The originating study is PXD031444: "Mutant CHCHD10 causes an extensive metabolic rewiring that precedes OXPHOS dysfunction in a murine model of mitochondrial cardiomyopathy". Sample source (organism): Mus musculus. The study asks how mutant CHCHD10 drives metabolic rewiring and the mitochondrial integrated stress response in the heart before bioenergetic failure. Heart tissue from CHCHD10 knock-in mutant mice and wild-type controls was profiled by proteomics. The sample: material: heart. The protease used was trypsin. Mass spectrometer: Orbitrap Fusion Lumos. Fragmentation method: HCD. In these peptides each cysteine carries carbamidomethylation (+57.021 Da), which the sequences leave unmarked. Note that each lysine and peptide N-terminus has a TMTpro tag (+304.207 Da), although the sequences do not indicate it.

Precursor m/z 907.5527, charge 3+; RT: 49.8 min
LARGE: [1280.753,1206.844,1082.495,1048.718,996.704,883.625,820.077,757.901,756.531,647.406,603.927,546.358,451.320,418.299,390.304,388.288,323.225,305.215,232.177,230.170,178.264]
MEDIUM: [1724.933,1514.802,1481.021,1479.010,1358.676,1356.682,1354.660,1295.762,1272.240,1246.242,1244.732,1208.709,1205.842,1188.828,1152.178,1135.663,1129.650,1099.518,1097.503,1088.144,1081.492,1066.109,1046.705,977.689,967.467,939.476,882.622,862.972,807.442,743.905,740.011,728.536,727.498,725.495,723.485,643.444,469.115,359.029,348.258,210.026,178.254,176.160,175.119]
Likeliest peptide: LQTCCDKPLLKK
Reliability: very strong, 99%
Modified residues: only the fixed ones | Error: +4.7 ppm | Intensity explained: 52% | Bond coverage: 10 of 11 | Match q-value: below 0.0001 | Protein: Albumin (Alb, P07724) | Position in protein: 299-310 | Measured neutral mass: 2719.636 Da | Order not fixed by the main ion series: P8-L9
What each peak is: cleaved tag (305.215); a1 (390.304); b1 (418.299); y1 (451.320); b2 (546.358); y5^2 (603.927); int. KPL (643.444); b3 (647.406); int. KPLL (756.531); b7^2 (757.901); b4 (807.442); y6^2 (820.077); b9^2 (862.972); y2 (883.625); a5 (939.476); b5 (967.467); y3 (996.704); b6 (1082.495); y10^2 (1088.144); b11^2 (1135.663); y11^2 (1152.178); y5 (1206.844); b7 (1514.802); b9 (1724.933)